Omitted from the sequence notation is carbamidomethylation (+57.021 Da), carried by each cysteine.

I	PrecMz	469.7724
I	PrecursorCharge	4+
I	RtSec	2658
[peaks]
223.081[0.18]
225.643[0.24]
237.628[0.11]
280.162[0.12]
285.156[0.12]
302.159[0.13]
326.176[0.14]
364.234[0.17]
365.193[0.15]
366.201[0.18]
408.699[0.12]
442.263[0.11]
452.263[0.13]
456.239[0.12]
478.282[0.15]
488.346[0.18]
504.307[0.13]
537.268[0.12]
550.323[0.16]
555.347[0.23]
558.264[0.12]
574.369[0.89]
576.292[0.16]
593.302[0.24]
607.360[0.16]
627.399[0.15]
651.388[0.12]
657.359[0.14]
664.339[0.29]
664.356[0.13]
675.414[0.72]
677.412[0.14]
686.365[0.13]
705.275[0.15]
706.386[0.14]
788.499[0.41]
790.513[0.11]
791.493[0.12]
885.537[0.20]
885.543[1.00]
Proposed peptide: AHGVIDAIVDPLTSALKR
ID confidence: 0.99
Molecular formula: C83H142N24O25 | Calculated mass: 1875.0578 Da | Error: +1.4 ppm | Intensity explained: 48% | Cleavages seen: 9 of 17 | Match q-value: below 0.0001 | Source protein: Arginine biosynthesis bifunctional protein ArgJ (argJ, A0A0H3CE38) | Protein positions: 23-40 | Measured neutral mass: 1875.060 Da
Fragment matches: y5 (574.369), y6 (675.414), y7 (788.499), y8 (885.543), y10^2+ (550.323), b4 (365.193), b5 (478.282), b6 (593.302), b7 (664.339), b14-H2O^2+ (686.365)

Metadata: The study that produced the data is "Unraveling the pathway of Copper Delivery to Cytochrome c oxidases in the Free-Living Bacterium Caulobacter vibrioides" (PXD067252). The sample was sourced from Caulobacter vibrioides NA1000. Sample conditions: strain: NA1000; material: whole cells. Proteolysis was carried out with trypsin. These spectra were measured on timsTOF Pro.